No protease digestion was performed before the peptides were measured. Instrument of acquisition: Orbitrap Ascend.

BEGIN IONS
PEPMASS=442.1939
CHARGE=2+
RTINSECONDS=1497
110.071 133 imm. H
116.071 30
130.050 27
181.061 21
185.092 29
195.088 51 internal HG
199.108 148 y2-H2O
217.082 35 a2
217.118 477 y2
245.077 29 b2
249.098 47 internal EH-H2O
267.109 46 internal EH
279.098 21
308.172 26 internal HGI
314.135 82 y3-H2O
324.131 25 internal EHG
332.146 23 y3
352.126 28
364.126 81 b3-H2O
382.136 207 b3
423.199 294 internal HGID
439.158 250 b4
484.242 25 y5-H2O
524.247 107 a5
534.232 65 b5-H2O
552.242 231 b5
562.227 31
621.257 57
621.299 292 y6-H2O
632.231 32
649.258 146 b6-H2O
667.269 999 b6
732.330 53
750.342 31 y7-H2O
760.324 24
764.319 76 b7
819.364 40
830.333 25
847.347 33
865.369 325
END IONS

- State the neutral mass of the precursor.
  Subtract 1.00728 from the m/z and multiply the result by 2: 882.373 Da.

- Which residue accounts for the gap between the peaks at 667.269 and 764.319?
  Spacing 97.050 -> proline (P), residue mass 97.053.

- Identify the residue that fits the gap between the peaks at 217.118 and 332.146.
  The gap is 115.028, which matches aspartate (D), residue mass 115.027.

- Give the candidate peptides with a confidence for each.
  {"DEHGIDPT": 0.99}